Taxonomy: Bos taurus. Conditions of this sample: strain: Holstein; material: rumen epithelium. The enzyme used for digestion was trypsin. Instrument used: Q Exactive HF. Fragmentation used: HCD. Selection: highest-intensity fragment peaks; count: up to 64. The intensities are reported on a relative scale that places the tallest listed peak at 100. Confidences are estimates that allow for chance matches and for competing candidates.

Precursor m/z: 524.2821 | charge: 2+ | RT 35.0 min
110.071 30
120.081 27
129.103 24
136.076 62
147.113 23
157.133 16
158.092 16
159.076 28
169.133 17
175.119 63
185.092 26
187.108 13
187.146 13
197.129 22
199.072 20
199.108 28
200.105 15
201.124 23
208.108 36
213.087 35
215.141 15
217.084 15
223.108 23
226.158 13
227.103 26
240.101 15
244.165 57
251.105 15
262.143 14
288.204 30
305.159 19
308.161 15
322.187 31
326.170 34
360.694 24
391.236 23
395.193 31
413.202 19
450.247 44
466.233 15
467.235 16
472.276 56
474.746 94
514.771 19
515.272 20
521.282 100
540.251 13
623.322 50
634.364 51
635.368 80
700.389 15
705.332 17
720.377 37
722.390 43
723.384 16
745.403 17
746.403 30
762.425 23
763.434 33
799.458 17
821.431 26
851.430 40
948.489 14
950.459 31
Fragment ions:
120.081 → imm(F)
129.103 → y1-H2O
147.113 → y1
169.133 → a2
197.129 → b2
244.165 → y2
308.161 → b3-H2O
326.170 → b3
391.236 → y3
466.233 → y8-NH3^2+
474.746 → y8^2+
515.272 → precursor-H2O^2+
540.251 → b5-H2O
705.332 → PEMTVF internal
722.390 → y6
851.430 → y7
948.489 → y8
Hits:
1) VPEMTVFPK	high
Precursor error: +2.5 ppm; Share of listed intensity explained: 27%; Bond coverage: 6 of 8; Protein match: DQA protein (DQA, Q95109); Location: 112-120; Taxon: Bos taurus; Residues the ladder does not order: M4-V6
Probably mixed in: ETISASSEQLAQFR, 3+, precursor 522.93. Ions: y1 175.119, y2 322.187, y3 450.247, y4 521.282, y5 634.364, y6 762.425